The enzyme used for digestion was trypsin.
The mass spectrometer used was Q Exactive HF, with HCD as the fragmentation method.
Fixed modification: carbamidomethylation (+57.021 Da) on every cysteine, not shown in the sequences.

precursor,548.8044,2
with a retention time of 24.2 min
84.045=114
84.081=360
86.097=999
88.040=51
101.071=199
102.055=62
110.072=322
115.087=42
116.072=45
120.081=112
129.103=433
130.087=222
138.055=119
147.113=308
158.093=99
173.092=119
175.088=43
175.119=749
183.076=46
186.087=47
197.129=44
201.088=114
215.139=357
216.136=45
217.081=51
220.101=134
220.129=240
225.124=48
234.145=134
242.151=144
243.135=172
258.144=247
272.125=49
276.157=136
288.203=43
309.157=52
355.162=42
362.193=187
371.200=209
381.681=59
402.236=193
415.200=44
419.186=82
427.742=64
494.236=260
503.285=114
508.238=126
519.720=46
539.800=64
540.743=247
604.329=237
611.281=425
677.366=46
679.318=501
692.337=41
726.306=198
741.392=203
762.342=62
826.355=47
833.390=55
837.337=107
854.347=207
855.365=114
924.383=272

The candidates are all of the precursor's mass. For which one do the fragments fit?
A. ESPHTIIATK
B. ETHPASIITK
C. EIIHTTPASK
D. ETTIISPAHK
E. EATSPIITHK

Result: C, EIIHTTPASK.

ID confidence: high
Peak assignments: 86.097 (immonium L/I), 129.103 (y1-H2O), 84.081 (immonium K-NH3), 215.139 (a2), 110.072 (immonium H), 147.113 (y1), 604.329 (y6), 130.087 (y1-NH3), 371.200 (y7 2+), 741.392 (y7), 402.236 (y4), 362.193 (y7-H2O 2+), 243.135 (b2), 234.145 (y2), 84.045 (immonium E-H2O), 503.285 (y5), 539.800 (precursor-H2O 2+), 427.742 (y8 2+), 102.055 (a1), 225.124 (b2-H2O), 677.366 (b6-H2O), 216.136 (y2-H2O)
Another precursor seems to contribute: EAAM[+15.9949]GQGFDR (2+, m/z 549.24): 175.119 (y1), 201.088 (b2), 272.125 (b3), 494.236 (y4), 679.318 (y6), 826.355 (y7)